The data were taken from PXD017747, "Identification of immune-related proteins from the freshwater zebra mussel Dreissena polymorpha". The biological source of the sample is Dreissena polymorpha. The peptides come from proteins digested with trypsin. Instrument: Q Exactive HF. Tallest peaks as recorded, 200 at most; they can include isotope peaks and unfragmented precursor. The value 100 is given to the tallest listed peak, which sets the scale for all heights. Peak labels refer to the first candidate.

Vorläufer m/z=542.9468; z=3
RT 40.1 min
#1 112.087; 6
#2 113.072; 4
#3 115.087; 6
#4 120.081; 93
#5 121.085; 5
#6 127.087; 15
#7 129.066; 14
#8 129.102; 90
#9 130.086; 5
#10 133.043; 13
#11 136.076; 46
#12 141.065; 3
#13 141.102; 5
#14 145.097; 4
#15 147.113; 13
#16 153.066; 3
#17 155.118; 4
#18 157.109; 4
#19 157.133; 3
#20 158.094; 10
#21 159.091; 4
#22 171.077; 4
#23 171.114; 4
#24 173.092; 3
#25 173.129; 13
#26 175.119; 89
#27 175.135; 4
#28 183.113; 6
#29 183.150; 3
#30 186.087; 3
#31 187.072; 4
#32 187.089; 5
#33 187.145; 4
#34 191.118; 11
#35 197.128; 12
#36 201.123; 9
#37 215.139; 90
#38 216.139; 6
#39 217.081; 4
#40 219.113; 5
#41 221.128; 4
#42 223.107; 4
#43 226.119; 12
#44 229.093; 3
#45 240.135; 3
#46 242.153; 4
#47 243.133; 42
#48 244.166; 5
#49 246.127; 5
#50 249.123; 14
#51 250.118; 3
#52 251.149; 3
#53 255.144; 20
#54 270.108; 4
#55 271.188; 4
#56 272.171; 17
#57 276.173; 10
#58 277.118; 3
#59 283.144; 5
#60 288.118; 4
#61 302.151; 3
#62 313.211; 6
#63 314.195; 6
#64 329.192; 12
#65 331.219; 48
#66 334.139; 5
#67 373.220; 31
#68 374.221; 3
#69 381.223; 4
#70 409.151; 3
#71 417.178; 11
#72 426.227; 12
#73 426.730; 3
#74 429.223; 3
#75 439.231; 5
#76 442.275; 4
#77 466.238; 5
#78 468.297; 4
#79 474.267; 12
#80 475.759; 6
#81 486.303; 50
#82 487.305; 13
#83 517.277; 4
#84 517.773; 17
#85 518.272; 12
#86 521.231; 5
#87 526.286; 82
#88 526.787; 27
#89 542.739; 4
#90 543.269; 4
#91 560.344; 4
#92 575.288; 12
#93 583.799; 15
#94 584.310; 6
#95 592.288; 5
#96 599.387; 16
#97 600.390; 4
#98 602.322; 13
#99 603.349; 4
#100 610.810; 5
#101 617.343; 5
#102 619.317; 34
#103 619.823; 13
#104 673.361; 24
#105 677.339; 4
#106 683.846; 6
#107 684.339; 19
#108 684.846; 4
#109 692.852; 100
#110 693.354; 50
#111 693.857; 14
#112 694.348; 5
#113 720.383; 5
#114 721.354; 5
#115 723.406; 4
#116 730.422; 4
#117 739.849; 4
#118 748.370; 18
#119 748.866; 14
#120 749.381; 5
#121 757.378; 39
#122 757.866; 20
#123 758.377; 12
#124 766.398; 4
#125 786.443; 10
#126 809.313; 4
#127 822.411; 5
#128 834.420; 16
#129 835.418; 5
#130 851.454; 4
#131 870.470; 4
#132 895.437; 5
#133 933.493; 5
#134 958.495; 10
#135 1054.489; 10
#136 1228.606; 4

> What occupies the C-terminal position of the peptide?
Residue: arginine (R).

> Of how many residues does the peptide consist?
Residue count: 13.

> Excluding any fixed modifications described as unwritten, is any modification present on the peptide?
No reportable modification.

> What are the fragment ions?
175.119 y1+; 331.219 y2+; 851.454 y6+; 426.227 y6++; 475.759 y7++; 526.286 y8++; 583.799 y9++; 619.317 y10++; 692.852 y11++; 757.378 y12++; 243.133 b2+; 157.109 y1-H2O+; 158.094 y1-NH3+; 313.211 y2-H2O+; 314.195 y2-NH3+; 429.223 y3-NH3+; 592.288 y4-NH3+; 720.383 y5-NH3+; 834.420 y6-NH3+; 933.493 y7-NH3+; 517.277 y8-H2O++; 517.773 y8-NH3++; 575.288 y9-NH3++; 610.810 y10-NH3++; 683.846 y11-H2O++; 684.339 y11-NH3++; 748.370 y12-H2O++; 215.139 a2+; 173.129 int TV-CO; 183.113 int TV-H2O; 187.072 int AD; 191.118 int FA-CO; 201.123 int TV; 217.081 int DT; 219.113 int FA; 249.123 int EF-CO; 270.108 int ADT-H2O; 277.118 int EF; 288.118 int ADT; 334.139 int FAD; 521.231 int NKYD; 112.087 imm(R-NH3); 120.081 imm(F); 136.076 imm(Y); 121.085 imm(F) isotope; 426.730 y6++ isotope; 518.272 y8-NH3++ isotope; 526.787 y8++ isotope; 619.823 y10++ isotope; 684.846 y11-NH3++ isotope; 693.354 y11++ isotope; 693.857 y11++ 2nd isotope; 748.866 y12-H2O++ isotope; 835.418 y6-NH3+ isotope

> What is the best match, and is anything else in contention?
{"IEFADTVNKYDRR": "99%"}
Apparently also in the isolation window: GAGDLAQAVER, charge 2, m/z 543.78; its peaks: 129.066 b2+; 186.087 b3+; 474.267 y4+; 602.322 y5+; 673.361 y6+; 786.443 y7+; 958.495 y9+